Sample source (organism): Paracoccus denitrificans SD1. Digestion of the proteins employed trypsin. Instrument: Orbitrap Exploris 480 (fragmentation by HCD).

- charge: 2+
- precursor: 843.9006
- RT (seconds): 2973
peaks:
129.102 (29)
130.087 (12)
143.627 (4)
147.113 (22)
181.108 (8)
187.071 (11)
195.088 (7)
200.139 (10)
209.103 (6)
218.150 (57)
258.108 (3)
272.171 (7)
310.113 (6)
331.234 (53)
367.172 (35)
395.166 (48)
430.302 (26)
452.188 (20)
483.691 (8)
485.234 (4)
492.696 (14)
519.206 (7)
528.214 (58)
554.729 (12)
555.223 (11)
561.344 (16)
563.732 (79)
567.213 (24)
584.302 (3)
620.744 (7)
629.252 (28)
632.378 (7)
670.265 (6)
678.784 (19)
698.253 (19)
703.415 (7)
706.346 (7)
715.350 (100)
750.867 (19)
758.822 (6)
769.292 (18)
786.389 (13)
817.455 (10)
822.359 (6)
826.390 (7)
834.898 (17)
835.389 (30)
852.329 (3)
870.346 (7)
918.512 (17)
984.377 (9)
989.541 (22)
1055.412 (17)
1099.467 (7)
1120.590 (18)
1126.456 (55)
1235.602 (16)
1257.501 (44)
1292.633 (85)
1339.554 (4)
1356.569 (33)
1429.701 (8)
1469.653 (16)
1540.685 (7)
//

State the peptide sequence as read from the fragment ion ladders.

For the precursor at m/z 843.9006 in charge state 2+, the neutral mass is 1685.787 Da.

y series read C-terminus first; origin at water plus a proton (19.018):
y1 147.113: +128.095 = K
y2 218.150: +71.037 = A
y3 331.234: +113.084 = L/I
y4 430.302: +99.068 = V
y5 561.344: +131.042 = M
y6 632.378: +71.034 = A
y7 703.415: +71.037 = A
y8 817.455: +114.040 = N
y9 918.512: +101.057 = T
y10 989.541: +71.029 = A
y11 1120.590: +131.049 = M
y12 1235.602: +115.012 = D
y13 1292.633: +57.031 = G
y14 1429.701: +137.068 = H
End of the y ladder to MH+: 257.09 = possibly E + Q (order not shown)

b ions, from the N-terminus, starting at a proton (1.007):
b? 187.071: +186.064 = possibly W, or A + D, or E + G (order not shown)
b? 258.108: +71.037 = A
b? 395.166: +137.058 = H
b? 452.188: +57.022 = G
b? 567.213: +115.025 = D
b? 698.253: +131.040 = M
b? 769.292: +71.039 = A
b? 870.346: +101.054 = T
b? 984.377: +114.031 = N
b? 1055.412: +71.035 = A
b? 1126.456: +71.044 = A
b? 1257.501: +131.045 = M
b? 1356.569: +99.068 = V
b? 1469.653: +113.084 = L/I
b? 1540.685: +71.032 = A
Interval from the last b ion to the full peptide (MH+ less H2O): 128.10 = K

The steps fix <186.064>AHGDMATNAAMVLAK, where a mass stands for residues that they leave open. Mass does not tell L from I, so L stands for either.

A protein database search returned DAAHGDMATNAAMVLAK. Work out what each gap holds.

- DA: calculated 186.064, observed 186.064
The peptide's calculated mass is 1685.787 Da.

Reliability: 0.99
Peak assignments:
715.350	y14(2+)
1292.633	y13
563.732	b12(2+)
528.214	b11(2+)
218.150	y2
1126.456	b12
331.234	y3
395.166	b4
1257.501	b13
367.172	a4
1356.569	b14
835.389	parent-NH3(2+)
129.102	y1-H2O
629.252	b13(2+)
430.302	y4
567.213	b6
147.113	y1
989.541	y10
452.188	b5
750.867	y15(2+)
678.784	b14(2+)
698.253	b7
769.292	b8
1120.590	y11
834.898	parent-H2O(2+)
918.512	y9
1055.412	b11
1235.602	y12
561.344	y5
1469.653	b15
492.696	b10(2+)
786.389	y16(2+)
130.087	y1-NH3
554.729	b12-H2O(2+)
555.223	b12-NH3(2+)
187.071	b2
200.139	y2-H2O
817.455	y8
984.377	b10
483.691	b10-H2O(2+)
1429.701	y14
181.108	int(AH-CO)
632.378	y6
706.346	y14-H2O(2+)
703.415	y7
195.088	int(HG)
620.744	b13-NH3(2+)
870.346	b9
519.206	b11-H2O(2+)
1540.685	b16
310.113	int(HGD)
670.265	b14-NH3(2+)
209.103	int(AH)
258.108	b3
852.329	b9-H2O